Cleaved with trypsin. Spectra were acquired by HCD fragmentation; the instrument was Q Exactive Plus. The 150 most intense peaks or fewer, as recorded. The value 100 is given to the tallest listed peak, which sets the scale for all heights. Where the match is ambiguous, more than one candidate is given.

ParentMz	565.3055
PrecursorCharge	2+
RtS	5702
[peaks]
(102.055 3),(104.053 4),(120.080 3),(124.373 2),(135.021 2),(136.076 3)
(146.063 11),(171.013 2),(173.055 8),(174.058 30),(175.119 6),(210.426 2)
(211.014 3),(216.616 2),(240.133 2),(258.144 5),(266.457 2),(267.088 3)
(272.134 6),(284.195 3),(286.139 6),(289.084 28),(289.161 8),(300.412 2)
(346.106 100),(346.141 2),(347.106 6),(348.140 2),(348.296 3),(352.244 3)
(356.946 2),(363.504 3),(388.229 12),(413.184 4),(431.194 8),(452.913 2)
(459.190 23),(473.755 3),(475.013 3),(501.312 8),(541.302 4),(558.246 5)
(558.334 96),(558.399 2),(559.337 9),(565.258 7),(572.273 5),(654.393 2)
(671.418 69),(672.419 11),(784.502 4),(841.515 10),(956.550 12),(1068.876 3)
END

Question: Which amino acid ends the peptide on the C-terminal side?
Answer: It is arginine (R).

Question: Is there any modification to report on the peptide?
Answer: Yes - acetylation on the N-terminus.

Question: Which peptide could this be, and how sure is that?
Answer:
#1 [Acetyl]-MDGLIGLVNR (confident, 99%)

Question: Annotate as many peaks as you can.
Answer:
* 104.053 = imm M
* 146.063 = a1
* 173.055 = internal DG
* 174.058 = b1
* 175.119 = y1
* 272.134 = y2-NH3
* 284.195 = internal GLI
* 286.139 = internal DGL
* 289.084 = b2
* 289.161 = y2
* 346.106 = b3
* 347.106 = b3 iso1
* 388.229 = y3
* 431.194 = a4
* 459.190 = b4
* 501.312 = y4
* 541.302 = y5-NH3
* 558.334 = y5
* 559.337 = y5 iso1
* 572.273 = b5
* 654.393 = y6-NH3
* 671.418 = y6
* 672.419 = y6 iso1
* 784.502 = y7
* 841.515 = y8
* 956.550 = y9